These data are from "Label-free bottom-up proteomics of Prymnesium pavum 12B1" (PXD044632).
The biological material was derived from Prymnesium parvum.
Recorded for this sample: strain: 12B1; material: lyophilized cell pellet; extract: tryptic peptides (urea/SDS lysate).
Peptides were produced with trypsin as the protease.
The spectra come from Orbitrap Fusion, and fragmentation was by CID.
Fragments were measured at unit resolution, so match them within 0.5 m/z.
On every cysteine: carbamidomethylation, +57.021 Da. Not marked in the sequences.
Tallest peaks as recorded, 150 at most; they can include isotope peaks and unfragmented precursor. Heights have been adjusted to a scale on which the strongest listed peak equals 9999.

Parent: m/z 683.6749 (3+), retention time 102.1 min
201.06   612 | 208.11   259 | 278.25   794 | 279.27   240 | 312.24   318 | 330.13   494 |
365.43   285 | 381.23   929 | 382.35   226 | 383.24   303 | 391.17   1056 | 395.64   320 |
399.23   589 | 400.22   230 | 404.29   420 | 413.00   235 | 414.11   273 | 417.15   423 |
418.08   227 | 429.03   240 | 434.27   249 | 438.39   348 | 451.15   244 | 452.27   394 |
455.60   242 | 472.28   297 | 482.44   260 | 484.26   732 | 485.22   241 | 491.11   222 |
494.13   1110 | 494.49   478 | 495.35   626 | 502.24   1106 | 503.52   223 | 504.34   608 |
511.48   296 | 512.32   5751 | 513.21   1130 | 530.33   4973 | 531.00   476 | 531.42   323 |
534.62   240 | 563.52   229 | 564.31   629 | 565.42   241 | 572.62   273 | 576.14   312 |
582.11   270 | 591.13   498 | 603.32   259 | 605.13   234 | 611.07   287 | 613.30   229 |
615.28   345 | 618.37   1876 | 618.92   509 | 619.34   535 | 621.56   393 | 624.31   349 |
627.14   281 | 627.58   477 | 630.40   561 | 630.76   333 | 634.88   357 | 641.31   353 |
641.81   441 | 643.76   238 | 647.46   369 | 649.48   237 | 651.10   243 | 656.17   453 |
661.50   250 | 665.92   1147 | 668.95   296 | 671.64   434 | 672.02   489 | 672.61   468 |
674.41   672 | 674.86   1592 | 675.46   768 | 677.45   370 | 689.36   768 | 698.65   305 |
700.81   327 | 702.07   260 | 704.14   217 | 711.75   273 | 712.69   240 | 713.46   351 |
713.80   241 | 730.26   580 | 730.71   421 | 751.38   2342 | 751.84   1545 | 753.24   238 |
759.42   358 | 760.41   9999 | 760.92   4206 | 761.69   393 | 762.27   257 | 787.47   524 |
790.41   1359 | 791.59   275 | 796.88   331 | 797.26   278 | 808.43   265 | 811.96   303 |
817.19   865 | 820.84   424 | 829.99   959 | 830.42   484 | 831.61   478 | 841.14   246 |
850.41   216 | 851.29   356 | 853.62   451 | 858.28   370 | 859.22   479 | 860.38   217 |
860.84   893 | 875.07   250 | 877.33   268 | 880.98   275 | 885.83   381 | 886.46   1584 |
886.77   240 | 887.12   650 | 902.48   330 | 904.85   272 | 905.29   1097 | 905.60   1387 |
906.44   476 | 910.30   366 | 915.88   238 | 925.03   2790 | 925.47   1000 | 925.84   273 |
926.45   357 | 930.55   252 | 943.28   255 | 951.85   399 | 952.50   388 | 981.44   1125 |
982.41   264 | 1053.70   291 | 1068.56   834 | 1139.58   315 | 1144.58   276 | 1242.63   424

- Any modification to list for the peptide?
  No, there is none to report.

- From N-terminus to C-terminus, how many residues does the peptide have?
  Number of residues: 19.

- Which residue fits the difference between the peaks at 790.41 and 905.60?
  The residue mass of aspartate (D) is 115.03, which matches the gap of 115.19.

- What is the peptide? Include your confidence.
  1) SIESLPGPEAYDTANIIMK (very strong)

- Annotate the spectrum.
  391.17 y3, 504.34 y4, 618.37 y5, 689.36 y6, 790.41 y7, 905.60 y8, 1068.56 y9, 1139.58 y10, 760.41 y14²⁺, 817.19 y15²⁺, 860.84 y16²⁺, 925.03 y17²⁺, 201.06 b2, 330.13 b3, 417.15 b4, 530.33 b5, 1144.58 b11, 829.99 b16²⁺, 886.46 b17²⁺, 751.38 y14-H2O²⁺, 512.32 b5-H2O, 502.24 a5, 981.44 b10 or y18²⁺, 513.21 b5-H2O isotope, 791.59 y7 isotope, 906.44 y8 isotope

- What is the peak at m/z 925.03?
  Peak at m/z 925.03, assigned y17²⁺: the last 17 residues (ESLPGPEAYDTANIIMK), charge 2+.